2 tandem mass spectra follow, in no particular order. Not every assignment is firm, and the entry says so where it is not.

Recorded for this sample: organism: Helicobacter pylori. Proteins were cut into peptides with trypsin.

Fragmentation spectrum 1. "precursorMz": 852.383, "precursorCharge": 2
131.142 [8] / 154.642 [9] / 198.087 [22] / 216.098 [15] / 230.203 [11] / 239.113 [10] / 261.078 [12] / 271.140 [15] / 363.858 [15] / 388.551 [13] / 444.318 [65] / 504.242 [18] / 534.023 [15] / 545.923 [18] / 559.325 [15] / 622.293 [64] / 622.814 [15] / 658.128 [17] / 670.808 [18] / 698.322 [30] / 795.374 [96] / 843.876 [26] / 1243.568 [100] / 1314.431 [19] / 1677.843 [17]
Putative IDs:
1. GSAMNPVDHPH(cam)GGGEGK, probability 35%
2. another sequence or form, probability 65%
Peaks accounted for:
198.09: b3-H2O
216.10: b3
504.24: y6
622.29: y12(2+)
670.81: y13-NH3(2+)
698.32: y7
795.37: y8

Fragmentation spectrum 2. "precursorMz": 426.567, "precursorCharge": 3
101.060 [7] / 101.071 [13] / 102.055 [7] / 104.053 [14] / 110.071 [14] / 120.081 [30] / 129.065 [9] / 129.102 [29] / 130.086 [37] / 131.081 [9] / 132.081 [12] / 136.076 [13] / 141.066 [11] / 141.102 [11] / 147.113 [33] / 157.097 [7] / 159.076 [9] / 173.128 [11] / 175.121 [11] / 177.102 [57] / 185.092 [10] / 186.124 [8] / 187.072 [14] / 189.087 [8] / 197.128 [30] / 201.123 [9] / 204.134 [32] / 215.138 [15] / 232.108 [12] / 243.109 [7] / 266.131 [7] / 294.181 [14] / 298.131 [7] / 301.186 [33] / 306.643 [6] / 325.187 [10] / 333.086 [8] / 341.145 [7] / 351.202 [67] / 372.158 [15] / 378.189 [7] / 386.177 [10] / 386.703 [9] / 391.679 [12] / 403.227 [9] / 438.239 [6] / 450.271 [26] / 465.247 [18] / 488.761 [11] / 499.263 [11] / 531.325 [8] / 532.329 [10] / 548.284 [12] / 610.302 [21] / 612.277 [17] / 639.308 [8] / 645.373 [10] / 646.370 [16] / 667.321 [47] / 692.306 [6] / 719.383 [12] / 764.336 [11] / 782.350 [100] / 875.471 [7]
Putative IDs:
1. TTVTGVEM(cam)VRK, probability 25%
2. TTVTGVE(cam)MVRK, probability 10%
3. another sequence or form, probability 65%
Same sequence; the site is what is uncertain.
Peaks accounted for, taking the likeliest candidate:
102.06: imm E
104.05: imm M
129.10: y1-H2O
130.09: y1-NH3
147.11: y1
185.09: b2-H2O
438.24: y7(2+)
488.76: y8(2+)
719.38: y5
875.47: y7